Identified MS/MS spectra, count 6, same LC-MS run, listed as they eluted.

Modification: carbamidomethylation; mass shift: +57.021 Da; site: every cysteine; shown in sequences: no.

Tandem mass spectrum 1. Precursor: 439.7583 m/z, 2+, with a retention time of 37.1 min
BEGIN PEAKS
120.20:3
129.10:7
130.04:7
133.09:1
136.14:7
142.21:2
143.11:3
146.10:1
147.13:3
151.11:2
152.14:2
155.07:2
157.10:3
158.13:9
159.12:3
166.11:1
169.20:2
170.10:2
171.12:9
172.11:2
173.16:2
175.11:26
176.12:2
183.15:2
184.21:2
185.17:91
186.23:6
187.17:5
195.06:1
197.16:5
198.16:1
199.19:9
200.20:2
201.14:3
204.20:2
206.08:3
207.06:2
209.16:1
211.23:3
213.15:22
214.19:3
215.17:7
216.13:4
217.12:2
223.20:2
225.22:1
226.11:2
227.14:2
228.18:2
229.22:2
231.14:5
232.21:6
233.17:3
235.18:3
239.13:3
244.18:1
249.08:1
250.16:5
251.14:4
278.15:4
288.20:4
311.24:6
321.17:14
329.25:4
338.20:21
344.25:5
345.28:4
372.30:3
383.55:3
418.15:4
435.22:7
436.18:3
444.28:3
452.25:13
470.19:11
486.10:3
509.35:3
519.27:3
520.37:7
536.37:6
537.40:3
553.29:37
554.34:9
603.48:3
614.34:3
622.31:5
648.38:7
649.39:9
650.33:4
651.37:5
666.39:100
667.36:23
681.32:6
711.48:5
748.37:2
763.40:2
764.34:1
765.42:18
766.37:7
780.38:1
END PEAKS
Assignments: 175.11 = y1; 338.20 = y2; 452.25 = y3; 553.29 = y4; 666.39 = y5; 765.42 = y6; 213.15 = b2; 157.10 = y1-H2O; 158.13 = y1-NH3; 321.17 = y2-NH3; 435.22 = y3-NH3; 648.38 = y5-H2O; 649.39 = y5-NH3; 748.37 = y6-NH3; 185.17 = a2; 136.14 = immonium Y; 554.34 = y4+i; 650.33 = y5-NH3+i; 667.36 = y5+i; 766.37 = y6+i
Hits:
* LVLTNYR 99%
Theoretical neutral mass: 877.5022 Da
Share of listed intensity explained: 62%
Bond coverage: 6 of 6
From protein: YhaN AAA domain-containing protein (MSMEG_5002, A0R266)

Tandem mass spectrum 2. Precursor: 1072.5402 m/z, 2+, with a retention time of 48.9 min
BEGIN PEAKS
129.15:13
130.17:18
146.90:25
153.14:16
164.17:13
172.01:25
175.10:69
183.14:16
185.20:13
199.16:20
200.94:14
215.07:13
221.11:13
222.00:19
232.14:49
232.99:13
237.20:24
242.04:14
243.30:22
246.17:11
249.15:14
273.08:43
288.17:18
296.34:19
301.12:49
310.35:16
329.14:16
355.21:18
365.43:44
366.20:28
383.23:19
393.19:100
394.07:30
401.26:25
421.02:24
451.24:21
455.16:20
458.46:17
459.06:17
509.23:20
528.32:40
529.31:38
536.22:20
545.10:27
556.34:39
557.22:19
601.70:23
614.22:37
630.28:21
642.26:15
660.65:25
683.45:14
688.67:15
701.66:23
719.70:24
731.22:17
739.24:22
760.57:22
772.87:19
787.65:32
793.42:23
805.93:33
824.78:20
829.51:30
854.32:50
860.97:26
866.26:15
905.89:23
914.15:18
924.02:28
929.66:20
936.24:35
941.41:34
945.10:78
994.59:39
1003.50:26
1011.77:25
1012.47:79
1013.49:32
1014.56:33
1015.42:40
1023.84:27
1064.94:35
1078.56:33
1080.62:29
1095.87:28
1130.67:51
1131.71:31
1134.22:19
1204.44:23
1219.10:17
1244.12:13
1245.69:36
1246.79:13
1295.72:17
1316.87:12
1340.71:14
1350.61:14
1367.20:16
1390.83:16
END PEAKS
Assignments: 175.10 = y1; 288.17 = y2; 401.26 = y3; 701.66 = y6; 829.51 = y7; 1130.67 = y10; 1245.69 = y11; 1316.87 = y12; 945.10 = y17²⁺; 994.59 = y18²⁺; 393.19 = b4; 556.34 = b5; 1014.56 = b10; 383.23 = y3-H2O; 683.45 = y6-H2O; 129.15 = a2; 528.32 = a5; 394.07 = b4+i; 557.22 = b5+i; 1131.71 = y10+i; 1246.79 = y11+i
Hits:
* VGVHYGTNADTAEQTAQLIR 99%
Theoretical neutral mass: 2143.0658 Da
Share of listed intensity explained: 28%
Bond coverage: 12 of 19
From protein: 3-ketoacyl-ACP/CoA redutase (MSMEG_2029, A0QU03)

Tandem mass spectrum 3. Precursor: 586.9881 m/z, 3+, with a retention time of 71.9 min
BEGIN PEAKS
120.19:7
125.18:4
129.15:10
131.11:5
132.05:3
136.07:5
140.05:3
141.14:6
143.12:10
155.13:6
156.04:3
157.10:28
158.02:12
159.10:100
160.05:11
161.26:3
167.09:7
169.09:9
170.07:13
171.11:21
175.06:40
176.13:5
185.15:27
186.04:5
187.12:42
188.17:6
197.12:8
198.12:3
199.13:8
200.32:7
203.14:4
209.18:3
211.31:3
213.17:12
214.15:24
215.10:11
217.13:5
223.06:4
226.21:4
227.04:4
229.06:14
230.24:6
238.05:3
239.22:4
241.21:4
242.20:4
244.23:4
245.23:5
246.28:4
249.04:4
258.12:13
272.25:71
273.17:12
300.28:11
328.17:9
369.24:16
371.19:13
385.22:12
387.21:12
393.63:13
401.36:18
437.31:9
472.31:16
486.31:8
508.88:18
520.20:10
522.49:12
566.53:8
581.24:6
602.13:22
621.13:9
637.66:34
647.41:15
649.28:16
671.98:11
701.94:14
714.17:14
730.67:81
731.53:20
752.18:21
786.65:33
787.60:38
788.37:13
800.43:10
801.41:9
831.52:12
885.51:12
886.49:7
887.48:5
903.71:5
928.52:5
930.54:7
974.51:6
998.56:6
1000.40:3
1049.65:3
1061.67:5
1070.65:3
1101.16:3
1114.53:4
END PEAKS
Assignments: 175.06 = y1; 472.31 = y4; 602.13 = y11²⁺; 637.66 = y12²⁺; 701.94 = y13²⁺; 730.67 = y14²⁺; 786.65 = y15²⁺; 187.12 = b2; 300.28 = b3; 486.31 = b5; 157.10 = y1-H2O; 169.09 = b2-H2O; 159.10 = a2; 272.25 = a3; 136.07 = immonium Y
Hits:
* SVLGEAAAIVYGRPAER 99%
Theoretical neutral mass: 1757.9424 Da
Share of listed intensity explained: 40%
Bond coverage: 7 of 16
From protein: UDP-N-acetylmuramoyl-L-alanyl-D-glutamate--2,6-diaminopimelate ligase (murE, A0R021)

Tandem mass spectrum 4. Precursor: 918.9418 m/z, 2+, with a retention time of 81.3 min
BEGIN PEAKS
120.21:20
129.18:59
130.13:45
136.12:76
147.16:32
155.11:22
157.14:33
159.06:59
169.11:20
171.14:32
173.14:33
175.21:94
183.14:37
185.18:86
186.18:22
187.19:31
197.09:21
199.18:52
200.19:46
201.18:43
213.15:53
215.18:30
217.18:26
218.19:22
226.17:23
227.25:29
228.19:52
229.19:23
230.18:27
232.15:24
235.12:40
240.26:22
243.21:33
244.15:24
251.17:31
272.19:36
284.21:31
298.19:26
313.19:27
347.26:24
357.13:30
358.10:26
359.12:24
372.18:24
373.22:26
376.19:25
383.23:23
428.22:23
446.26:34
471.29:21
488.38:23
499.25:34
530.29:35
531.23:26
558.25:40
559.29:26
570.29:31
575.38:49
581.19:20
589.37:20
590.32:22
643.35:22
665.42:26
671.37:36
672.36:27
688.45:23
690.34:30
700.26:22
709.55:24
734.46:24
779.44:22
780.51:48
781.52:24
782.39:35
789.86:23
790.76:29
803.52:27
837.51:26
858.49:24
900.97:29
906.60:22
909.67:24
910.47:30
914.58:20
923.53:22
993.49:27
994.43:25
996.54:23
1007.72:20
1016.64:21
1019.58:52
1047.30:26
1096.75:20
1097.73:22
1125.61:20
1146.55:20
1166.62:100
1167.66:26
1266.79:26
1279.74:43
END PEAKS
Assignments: 175.21 = y1; 446.26 = y4; 575.38 = y5; 690.34 = y6; 803.52 = y7; 1019.58 = y9; 1166.62 = y10; 1279.74 = y11; 837.51 = y15²⁺; 235.12 = b2; 558.25 = b5; 671.37 = b6; 157.14 = y1-H2O; 217.18 = b2-H2O; 530.29 = a5; 643.35 = a6; 120.21 = immonium F; 1167.66 = y10+i
Hits:
* YAADHLFSEIDELGTR 99%
Theoretical neutral mass: 1835.8690 Da
Share of listed intensity explained: 23%
Bond coverage: 10 of 15
From protein: Saccharopine dehydrogenase (MSMEI_6145, I7FMN3)

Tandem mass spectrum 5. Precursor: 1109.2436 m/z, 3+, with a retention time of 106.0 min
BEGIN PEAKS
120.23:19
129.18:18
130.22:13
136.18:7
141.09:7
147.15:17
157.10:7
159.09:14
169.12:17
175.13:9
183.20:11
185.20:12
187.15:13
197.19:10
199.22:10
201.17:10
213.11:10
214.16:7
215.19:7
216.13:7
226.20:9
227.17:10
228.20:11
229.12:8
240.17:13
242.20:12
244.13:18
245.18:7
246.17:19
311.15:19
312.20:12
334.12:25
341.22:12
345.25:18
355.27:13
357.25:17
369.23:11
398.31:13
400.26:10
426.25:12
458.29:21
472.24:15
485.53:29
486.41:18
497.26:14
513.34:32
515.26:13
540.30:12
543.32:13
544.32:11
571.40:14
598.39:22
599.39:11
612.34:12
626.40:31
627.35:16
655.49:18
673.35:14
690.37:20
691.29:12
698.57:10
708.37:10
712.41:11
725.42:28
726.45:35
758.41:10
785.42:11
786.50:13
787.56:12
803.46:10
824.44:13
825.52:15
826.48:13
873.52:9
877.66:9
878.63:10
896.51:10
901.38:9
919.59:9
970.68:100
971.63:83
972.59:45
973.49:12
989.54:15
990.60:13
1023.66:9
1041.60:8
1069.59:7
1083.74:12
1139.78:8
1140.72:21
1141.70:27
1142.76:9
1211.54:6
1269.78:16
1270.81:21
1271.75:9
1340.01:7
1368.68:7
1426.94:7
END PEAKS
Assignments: 147.15 = y1; 246.17 = y2; 345.25 = y3; 458.29 = y4; 571.40 = y5; 786.50 = y8; 873.52 = y9; 970.68 = y10; 1083.74 = y11; 1140.72 = y12; 1269.78 = y13; 1368.68 = y14; 187.15 = b2; 334.12 = b3; 690.37 = b6; 803.46 = b7; 989.54 = b9; 1270.81 = b27²⁺; 228.20 = y2-H2O; 169.12 = b2-H2O; 785.42 = b7-H2O; 901.38 = b8-NH3; 1069.59 = b10-NH3; 1211.54 = b12-NH3; 159.09 = a2; 120.23 = immonium F; 691.29 = b6+i
Hits:
* ADFLNELDAPAAAGTEGAVSGVEGLPSGSALLVVK 99%
Theoretical neutral mass: 3324.7089 Da
Share of listed intensity explained: 31%
Bond coverage: 17 of 34
From protein: Glycogen accumulation regulator GarA (garA, A0QYG2)

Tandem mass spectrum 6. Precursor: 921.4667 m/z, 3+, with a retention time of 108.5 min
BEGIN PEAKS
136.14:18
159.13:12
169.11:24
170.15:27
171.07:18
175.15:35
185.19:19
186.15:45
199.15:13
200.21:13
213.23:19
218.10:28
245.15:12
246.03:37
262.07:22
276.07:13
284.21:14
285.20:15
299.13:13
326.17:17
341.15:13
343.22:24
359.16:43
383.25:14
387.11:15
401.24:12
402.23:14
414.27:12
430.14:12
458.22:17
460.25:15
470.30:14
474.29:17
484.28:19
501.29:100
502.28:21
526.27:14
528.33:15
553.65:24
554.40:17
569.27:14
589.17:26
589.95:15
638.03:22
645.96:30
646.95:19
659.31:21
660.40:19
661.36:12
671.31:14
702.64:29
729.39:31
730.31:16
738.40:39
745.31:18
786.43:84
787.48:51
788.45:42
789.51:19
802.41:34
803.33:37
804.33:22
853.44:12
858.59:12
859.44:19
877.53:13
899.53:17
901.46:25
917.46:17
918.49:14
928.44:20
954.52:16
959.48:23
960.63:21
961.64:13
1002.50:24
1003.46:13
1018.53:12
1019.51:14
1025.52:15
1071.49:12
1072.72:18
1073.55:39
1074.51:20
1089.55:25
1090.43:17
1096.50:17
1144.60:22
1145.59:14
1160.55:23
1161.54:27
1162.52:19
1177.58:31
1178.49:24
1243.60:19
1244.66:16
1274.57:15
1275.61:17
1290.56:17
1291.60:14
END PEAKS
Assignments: 175.15 = y1; 246.03 = y2; 343.22 = y3; 474.29 = y4; 659.31 = y6; 858.59 = y9; 959.48 = y10; 1072.72 = y11; 186.15 = b2; 285.20 = b3; 671.31 = b7; 899.53 = b9; 1161.54 = b11; 1274.57 = b12; 326.17 = y3-NH3; 169.11 = b2-NH3; 1144.60 = b23²⁺ or b11-NH3; 136.14 = immonium Y; 1162.52 = b11+i
Hits:
* ANVPASMVEYVIMGQVLTAGAGQMPAR picked at isotope +1 90%
Theoretical neutral mass: 2760.3761 Da
Share of listed intensity explained: 19%
Bond coverage: 14 of 26

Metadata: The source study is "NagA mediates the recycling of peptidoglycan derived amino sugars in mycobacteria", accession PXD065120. The sample was prepared from Mycolicibacterium smegmatis. The sample: material: whole cells; medium: Middlebrook 7H9; time: mid-exponential phase (OD600 0.8); genotype: wild type. Protease used: trypsin. What were the spectra measured on? Orbitrap Fusion. Fragments were measured at unit resolution, so match them within 0.5 m/z.